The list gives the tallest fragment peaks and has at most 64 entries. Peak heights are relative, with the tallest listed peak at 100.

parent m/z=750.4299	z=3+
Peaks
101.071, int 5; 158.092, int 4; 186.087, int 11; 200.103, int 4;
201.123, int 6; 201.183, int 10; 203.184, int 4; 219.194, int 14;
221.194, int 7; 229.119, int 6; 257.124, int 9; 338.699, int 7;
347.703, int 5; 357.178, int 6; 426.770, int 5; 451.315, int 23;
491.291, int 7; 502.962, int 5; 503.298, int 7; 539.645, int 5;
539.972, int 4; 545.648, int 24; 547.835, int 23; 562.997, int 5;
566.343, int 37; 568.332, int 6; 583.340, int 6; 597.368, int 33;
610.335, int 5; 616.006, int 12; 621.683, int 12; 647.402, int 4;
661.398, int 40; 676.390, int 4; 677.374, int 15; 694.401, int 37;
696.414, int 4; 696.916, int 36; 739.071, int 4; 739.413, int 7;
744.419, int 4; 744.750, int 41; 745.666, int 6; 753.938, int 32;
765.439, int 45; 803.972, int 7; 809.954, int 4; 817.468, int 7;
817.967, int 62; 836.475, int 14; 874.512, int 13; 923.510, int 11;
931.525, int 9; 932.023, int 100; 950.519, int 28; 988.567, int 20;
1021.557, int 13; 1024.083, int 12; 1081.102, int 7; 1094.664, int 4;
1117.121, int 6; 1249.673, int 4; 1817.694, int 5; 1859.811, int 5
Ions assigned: 744.750 precursor-NH3+++, 661.398 y5++, 566.343 y2+, 696.916 y6++, 451.315 y1+, 491.291 b1+, 744.419 precursor-H2O+++, 696.414 y7-H3PO4++, 647.402 b2+
Likeliest peptide: (+304.21)-WRLPAS(+79.97)K(+304.21)RDK(+304.21)
How sure: firm
Calculated monoisotopic mass: 2248.2973 Da | Precursor mass error: -13.1 ppm | Cleavages seen: 6 of 9 | Residues whose order the peaks leave open: L3-P4, S6-R8

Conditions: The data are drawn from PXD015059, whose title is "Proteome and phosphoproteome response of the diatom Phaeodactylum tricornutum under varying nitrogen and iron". The origin of the sample is Phaeodactylum tricornutum. Conditions of this sample: material: cells; fraction: fraction 3. Tandem mass spectra were obtained on LTQ Orbitrap Velos.